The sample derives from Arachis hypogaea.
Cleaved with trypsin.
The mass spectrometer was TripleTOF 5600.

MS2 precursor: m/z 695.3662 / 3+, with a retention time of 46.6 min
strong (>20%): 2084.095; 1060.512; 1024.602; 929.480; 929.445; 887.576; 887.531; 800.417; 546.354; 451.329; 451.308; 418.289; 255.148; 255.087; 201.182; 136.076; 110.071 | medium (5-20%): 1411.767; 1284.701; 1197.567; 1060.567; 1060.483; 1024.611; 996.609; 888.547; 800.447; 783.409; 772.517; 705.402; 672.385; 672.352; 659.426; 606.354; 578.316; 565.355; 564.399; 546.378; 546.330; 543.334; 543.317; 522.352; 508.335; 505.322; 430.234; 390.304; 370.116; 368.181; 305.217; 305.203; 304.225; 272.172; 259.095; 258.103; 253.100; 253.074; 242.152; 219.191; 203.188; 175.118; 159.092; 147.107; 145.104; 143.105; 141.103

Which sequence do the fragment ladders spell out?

Precursor record: m/z 695.3662 | charge 3+ | neutral mass 2083.077 Da.

y fragments, read from the C-terminus, starting with one water and one proton (19.018):
y1 175.118: +156.100 = R
y2 272.172: +97.054 = P
y4 430.234: +158.062 = a gap that fits A + S, or G + T (order open)
y5 543.317: +113.083 = L/I
y7 800.417: +257.100 = a gap that fits A + W, or C(+57.02) + P, or E + Q (order open)
y9 1060.512: +260.095 = a gap that fits E + M (order open)
y10 1197.567: +137.055 = H
Last y -> MH+ (whole peptide): 886.52 = a gap that this step does not resolve

Stepping through the b ions from the N-terminus, beginning from a proton (1.007):
b1 418.289: +417.282 = L/I with the terminal +304.21
b2 546.354: +128.065 = Q
b3 659.426: +113.072 = L/I
b4 772.517: +113.091 = L/I
b6 1024.611: +252.094 = a gap that fits D + H (order open)
b8 1284.701: +260.090 = a gap that fits E + M (order open)

b 772.517 plus y 1197.567 differs from the neutral mass plus two protons by 115.01 = D

So far the sequence reads [iTRAQ8plex]-LQLLDH{260.090}{257.100}L{158.062}PR, with masses in place of the unread parts. I and L are not distinguished.

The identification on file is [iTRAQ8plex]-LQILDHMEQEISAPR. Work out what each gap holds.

260.090 = ME (calculated 260.083)
257.100 = QE (calculated 257.101)
158.062 = SA (calculated 158.069)
The whole peptide comes to 2083.104 Da, against 2083.077 measured.

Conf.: 0.99
Fragment ions: y1+ +R = 175.118, y2+ +P = 272.172, y4+ +SA = 430.234, y5+ +I = 543.317, y7+ +QE = 800.417, y8+ +E = 929.480, y9+ +M = 1060.512, y10+ +H = 1197.567, b1+ +[iTRAQ8plex]-L = 418.289, b2+ +Q = 546.354, b3+ +I = 659.426, b4+ +L = 772.517, b6+ +DH = 1024.611, b8+ +ME = 1284.701, y2-NH3+ = 255.148, y7-NH3+ = 783.409, a1+ = 390.304, a6+ = 996.609, prec+ = 2084.095, immonium H = 110.071